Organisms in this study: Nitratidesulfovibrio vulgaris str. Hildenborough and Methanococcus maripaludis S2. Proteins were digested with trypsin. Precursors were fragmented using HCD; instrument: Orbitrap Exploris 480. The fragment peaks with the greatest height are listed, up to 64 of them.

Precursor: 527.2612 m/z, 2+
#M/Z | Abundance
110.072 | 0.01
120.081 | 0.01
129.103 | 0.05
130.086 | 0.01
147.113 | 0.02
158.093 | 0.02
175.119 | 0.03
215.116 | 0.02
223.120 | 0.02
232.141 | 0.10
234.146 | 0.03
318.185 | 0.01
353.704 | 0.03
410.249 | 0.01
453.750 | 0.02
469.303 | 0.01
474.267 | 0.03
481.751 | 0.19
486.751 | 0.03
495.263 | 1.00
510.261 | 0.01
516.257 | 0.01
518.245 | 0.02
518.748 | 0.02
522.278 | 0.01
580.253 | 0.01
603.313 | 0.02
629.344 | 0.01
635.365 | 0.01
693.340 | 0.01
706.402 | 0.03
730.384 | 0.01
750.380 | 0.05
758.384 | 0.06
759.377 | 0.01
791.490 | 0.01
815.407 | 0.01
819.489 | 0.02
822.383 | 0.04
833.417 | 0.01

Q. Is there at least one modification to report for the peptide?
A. Yes. What should be reported: oxidation on M1.

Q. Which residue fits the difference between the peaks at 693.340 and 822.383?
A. Subtraction gives 129.043, which matches the residue mass of glutamate (E) (129.043).

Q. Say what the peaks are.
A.
* 175.119 = y1 +R
* 232.141 = y2 +G
* 474.267 = y4 +LE
* 603.313 = y5 +E
* 750.380 = y6 +F
* 580.253 = b4
* 693.340 = b5 +L
* 822.383 = b6 +E
* 158.093 = y1-NH3
* 215.116 = y2-NH3
* 516.257 = b4-CH4SO
* 629.344 = b5-CH4SO
* 758.384 = b6-CH4SO
* 815.407 = b7-CH4SO
* 495.263 = p-CH4SO^2
* 518.748 = p-NH3^2
* 120.081 = imm F

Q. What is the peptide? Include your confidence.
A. M[Oxidation]RFELEGR
Estimated confidence: secure
Alternative assignments: n/a

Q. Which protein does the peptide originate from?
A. Type-2 serine--tRNA ligase (serS, O30520, Methanococcus maripaludis), residues 1 to 8.